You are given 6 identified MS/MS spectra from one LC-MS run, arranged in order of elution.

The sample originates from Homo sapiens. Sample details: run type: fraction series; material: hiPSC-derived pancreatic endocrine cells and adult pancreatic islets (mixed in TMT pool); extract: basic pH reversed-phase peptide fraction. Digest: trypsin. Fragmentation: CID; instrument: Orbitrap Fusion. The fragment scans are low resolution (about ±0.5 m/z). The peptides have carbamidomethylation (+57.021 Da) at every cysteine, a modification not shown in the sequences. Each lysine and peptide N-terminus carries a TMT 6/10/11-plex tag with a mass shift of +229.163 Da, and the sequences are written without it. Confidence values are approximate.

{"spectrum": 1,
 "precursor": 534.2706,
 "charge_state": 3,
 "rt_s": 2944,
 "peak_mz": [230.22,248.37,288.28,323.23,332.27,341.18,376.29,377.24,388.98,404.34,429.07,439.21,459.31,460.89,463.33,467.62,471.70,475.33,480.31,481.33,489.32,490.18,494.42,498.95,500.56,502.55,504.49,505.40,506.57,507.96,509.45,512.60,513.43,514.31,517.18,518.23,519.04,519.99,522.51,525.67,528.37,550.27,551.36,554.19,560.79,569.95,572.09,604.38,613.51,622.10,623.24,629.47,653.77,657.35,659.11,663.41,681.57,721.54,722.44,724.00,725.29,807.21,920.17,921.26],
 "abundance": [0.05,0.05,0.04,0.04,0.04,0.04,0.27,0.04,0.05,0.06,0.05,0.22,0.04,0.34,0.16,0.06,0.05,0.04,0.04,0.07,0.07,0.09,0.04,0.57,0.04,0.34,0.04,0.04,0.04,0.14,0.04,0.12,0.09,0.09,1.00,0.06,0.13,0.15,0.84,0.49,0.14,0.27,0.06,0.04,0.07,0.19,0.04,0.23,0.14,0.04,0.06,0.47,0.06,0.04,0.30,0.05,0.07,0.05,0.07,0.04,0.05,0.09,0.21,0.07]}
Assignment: ADM(ox)EDLMSSK [high]
Modifications: oxidation on M3
Precursor error: +0.6 ppm
Matched intensity: 38%
Protein: Myosin-10 (MYH10, P35580)
Species: Homo sapiens
Annotated peaks:
y1 376.29
y2 463.33
y3 550.27
y7 2+ 519.99
b5 807.21
b6 920.17
b6 2+ 460.89
b8 2+ 569.95
b9 2+ 613.51
y4-H2O 663.41
b7-H2O 2+ 517.18
b9-H2O 2+ 604.38
precursor-H2O 3+ 528.37
y1 13C 377.24
y3 13C 551.36
b6 13C 921.26

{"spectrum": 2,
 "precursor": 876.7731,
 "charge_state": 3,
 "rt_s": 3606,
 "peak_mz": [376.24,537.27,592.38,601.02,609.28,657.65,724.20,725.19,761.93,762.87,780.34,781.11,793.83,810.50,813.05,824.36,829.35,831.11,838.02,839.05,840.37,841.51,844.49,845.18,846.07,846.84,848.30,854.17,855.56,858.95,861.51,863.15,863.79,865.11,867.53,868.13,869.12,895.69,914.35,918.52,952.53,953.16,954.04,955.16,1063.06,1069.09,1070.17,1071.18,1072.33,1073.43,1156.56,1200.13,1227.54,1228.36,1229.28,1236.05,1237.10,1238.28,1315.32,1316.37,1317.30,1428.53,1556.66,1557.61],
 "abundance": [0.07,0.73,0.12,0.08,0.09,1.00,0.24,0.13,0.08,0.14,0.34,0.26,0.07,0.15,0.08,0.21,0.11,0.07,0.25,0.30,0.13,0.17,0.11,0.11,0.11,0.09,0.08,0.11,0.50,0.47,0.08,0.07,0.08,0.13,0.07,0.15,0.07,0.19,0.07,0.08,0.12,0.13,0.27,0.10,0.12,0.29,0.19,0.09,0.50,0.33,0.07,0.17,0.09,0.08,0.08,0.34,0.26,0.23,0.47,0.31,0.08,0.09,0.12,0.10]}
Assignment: SYEDDDDMDLQPNKQK [very high]
Modifications: only the fixed ones
Precursor error: -0.7 ppm
Matched intensity: 39%
Protein: Mini-chromosome maintenance complex-binding protein (MCMBP, Q9BTE3)
Species: Homo sapiens
Annotated peaks:
y1 376.24
y3 861.51
y5 1072.33
y8 1428.53
y9 2+ 780.34
y10 2+ 838.02
y11 2+ 895.69
y12 2+ 953.16
y15 2+ 1156.56
b4 724.20
b5 839.05
b6 954.04
b7 1069.09
b8 1200.13
b9 1315.32
b14 2+ 1063.06
b8 2+ or y6 2+ 601.02
b4 13C 725.19
b6 13C 955.16
b7 13C 1070.17
y5 13C 1073.43
b9 13C 1316.37

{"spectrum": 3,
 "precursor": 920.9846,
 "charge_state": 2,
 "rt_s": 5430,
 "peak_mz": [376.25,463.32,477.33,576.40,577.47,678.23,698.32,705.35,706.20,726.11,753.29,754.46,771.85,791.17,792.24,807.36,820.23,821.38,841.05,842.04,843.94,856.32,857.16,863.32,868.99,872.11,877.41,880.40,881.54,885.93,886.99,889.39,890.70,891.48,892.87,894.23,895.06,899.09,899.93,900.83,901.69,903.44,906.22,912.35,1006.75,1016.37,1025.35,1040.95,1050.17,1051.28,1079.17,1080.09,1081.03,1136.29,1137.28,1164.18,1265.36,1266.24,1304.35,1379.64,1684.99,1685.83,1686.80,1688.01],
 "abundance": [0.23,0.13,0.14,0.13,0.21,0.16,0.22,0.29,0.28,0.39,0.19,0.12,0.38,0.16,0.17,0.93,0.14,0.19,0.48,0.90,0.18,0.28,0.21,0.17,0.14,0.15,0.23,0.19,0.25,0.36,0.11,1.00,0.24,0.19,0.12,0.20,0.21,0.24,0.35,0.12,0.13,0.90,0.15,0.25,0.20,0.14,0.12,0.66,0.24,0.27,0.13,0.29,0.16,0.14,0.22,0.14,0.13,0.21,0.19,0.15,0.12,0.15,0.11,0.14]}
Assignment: DMTTITEDEISK [high]
Modifications: only the fixed ones
Precursor error: +0.3 ppm
Matched intensity: 11%
Protein: Splicing factor Cactin (CACTIN, Q8WUQ7)
Species: Homo sapiens
Annotated peaks:
y1 376.25
y2 463.32
y3 576.40
y4 705.35
y5 820.23
b3 577.47
b4 678.23
b5 791.17
b8 1136.29
b9 1265.36

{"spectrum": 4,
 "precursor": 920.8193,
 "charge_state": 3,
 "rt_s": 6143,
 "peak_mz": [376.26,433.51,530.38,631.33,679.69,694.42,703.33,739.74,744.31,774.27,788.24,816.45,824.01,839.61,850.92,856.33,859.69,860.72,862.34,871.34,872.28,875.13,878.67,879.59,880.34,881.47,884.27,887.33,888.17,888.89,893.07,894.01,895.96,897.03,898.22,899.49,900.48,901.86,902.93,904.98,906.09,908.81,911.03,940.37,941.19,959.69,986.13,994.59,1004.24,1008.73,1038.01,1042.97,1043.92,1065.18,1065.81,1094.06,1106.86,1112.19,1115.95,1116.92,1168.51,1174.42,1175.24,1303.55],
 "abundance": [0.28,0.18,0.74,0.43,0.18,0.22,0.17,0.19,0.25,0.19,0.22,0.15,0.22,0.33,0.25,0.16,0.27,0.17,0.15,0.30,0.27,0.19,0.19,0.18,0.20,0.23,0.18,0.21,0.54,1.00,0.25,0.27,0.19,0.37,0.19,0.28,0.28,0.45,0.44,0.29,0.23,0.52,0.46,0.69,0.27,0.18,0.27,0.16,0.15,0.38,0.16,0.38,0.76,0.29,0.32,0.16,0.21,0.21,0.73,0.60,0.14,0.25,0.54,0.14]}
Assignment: SRWDETPASQMGGSTPVLTPGK [very high]
Modifications: only the fixed ones
Precursor error: +1.5 ppm
Matched intensity: 28%
Protein: Splicing factor 3B subunit 1 (SF3B1, O75533)
Species: Homo sapiens
Annotated peaks:
y1 376.26
y2 433.51
y3 530.38
y4 631.33
y5 744.31
y7 940.37
b4 774.27
b10 2+ 694.42
b12 2+ 788.24
b15 2+ 911.03
b16 2+ 959.69
b17 2+ 1008.73
b18 2+ 1065.81
b19 2+ 1115.95
y7 13C 941.19

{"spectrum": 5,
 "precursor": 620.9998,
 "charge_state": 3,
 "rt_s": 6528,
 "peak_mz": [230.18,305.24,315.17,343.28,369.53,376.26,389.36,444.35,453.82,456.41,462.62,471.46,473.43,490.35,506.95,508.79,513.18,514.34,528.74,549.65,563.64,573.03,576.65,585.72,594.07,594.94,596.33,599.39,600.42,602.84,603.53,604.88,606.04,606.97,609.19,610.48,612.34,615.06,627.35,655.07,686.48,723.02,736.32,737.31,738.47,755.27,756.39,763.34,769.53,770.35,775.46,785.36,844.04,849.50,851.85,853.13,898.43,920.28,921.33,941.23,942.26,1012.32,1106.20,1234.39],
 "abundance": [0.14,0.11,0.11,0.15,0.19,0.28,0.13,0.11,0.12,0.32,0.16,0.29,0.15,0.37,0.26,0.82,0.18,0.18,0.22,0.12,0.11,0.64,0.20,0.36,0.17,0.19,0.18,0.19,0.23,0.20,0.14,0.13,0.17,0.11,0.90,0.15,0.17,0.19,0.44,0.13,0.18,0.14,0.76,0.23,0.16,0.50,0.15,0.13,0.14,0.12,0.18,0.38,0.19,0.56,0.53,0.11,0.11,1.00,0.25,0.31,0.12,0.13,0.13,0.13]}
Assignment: VDEYLAWQHTTLR [very high]
Modifications: only the fixed ones
Precursor error: +2.3 ppm
Matched intensity: 44%
Protein: Glutathione S-transferase theta-1 (GSTT1, P30711)
Species: Homo sapiens
Annotated peaks:
y3 389.36
y4 490.35
y5 627.35
y6 755.27
y7 941.23
y7 2+ 471.46
y8 1012.32
y8 2+ 506.95
y9 2+ 563.64
b2 444.35
b3 573.03
b4 736.32
b5 849.50
b6 920.28
b8 1234.39
b9 2+ 686.48
b12 2+ 844.04
precursor-H2O 3+ 615.06
b4 13C 737.31
y6 13C 756.39
b6 13C 921.33
y7 13C 942.26

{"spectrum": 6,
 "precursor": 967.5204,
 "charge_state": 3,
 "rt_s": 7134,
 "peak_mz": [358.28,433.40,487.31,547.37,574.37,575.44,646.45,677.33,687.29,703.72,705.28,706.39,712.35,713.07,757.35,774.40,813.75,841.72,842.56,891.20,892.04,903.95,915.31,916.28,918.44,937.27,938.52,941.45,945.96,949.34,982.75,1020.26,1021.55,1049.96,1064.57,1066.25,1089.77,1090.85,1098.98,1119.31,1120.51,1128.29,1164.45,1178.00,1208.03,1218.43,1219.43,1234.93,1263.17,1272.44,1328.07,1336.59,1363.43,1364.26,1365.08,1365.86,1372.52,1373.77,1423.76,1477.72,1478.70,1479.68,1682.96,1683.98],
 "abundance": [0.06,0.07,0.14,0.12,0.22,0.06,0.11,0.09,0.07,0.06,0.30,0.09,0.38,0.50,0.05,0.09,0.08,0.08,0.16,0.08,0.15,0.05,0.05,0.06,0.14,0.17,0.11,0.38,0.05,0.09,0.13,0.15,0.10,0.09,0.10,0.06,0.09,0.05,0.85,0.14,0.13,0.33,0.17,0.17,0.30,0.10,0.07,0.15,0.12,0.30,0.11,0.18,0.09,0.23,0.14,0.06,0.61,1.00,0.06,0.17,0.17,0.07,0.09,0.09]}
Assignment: QESMPFAVVGSDKEYQVNGK [very high]
Modifications: only the fixed ones
Precursor error: +1.2 ppm
Matched intensity: 60%
Protein: Neuronal-specific septin-3 (SEPTIN3, Q9UH03)
Species: Homo sapiens
Annotated peaks:
y2 433.40
y3 547.37
y4 646.45
y5 774.40
y6 937.27
y8 1423.76
y8 2+ 712.35
y10 2+ 813.75
y11 1682.96
y11 2+ 841.72
y13 2+ 941.45
y15 2+ 1049.96
y16 2+ 1098.98
y17 2+ 1164.45
y18 2+ 1208.03
y19 2+ 1272.44
b2 487.31
b3 574.37
b4 705.28
b6 949.34
b7 1020.26
b9 1218.43
b12 1477.72
b13 2+ 918.44
b14 2+ 982.75
b16 2+ 1128.29
b17 2+ 1178.00
b18 2+ 1234.93
y5-NH3 757.35
y16-H2O 2+ 1089.77
b4-H2O 687.29
a4 677.33
b16-H2O 2+ or b8 1119.31
b19 2+ or y19-H2O 2+ 1263.17
b3 13C 575.44
b4 13C 706.39
b9 13C 1219.43
b12 13C 1478.70
y11 13C 1683.98